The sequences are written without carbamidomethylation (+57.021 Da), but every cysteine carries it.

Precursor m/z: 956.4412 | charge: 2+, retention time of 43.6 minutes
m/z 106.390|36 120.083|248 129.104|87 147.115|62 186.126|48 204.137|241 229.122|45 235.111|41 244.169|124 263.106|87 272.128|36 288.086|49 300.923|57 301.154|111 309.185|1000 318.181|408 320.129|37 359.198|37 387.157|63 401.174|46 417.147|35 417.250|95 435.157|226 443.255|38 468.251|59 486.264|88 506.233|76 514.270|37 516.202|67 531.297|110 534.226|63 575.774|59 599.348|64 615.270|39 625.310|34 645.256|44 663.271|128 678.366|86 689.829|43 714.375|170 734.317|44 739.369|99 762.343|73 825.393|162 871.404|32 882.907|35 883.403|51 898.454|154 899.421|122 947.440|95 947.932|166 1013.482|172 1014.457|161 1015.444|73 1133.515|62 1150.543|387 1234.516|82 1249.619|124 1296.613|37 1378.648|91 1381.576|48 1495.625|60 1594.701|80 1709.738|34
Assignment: FDGDVEVHDGYFNVNGK
Assignment confidence: 99%
PTMs: none
Precursor error: +12.7 ppm
Share of listed intensity explained: 67%
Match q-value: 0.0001
Observed mass: 1910.868 Da
Residues the ladder does not order: G10-Y11
Annotated peaks: 147.115 [y1], 204.137 [y2], 318.181 [y3], 417.250 [y4], 531.297 [y5], 678.366 [y6], 898.454 [y8], 1013.482 [y9], 1150.543 [y10], 575.774 [y10²⁺], 1249.619 [y11], 625.310 [y11²⁺], 1378.648 [y12], 689.829 [y12²⁺], 739.369 [y13²⁺], 825.393 [y15²⁺], 882.907 [y16²⁺], 263.106 [b2], 320.129 [b3], 435.157 [b4], 534.226 [b5], 663.271 [b6], 762.343 [b7], 1234.516 [b11], 1381.576 [b12], 1495.625 [b13], 1594.701 [b14], 129.104 [y1-H2O], 186.126 [y2-H2O], 301.154 [y3-NH3], 514.270 [y5-NH3], 1133.515 [y10-NH3], 417.147 [b4-H2O], 645.256 [b6-H2O], 235.111 [a2], 506.233 [a5], 947.440 [precursor-H2O²⁺], 947.932 [precursor-NH3²⁺], 229.122 [internal-VE], 272.128 [internal-GDV], 288.086 [internal-DGD], 387.157 [internal-DGDV], 401.174 [internal-GDVE], 120.083 [immonium F], 883.403 [y16²⁺ 13C]

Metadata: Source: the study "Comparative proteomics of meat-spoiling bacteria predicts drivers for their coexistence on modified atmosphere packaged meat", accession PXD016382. Sample conditions: material: bacterial cells; medium: meat simulation medium; time: exponential growth phase. Protease for the digest: trypsin. Spectra were recorded on Q Exactive HF-X using HCD fragmentation.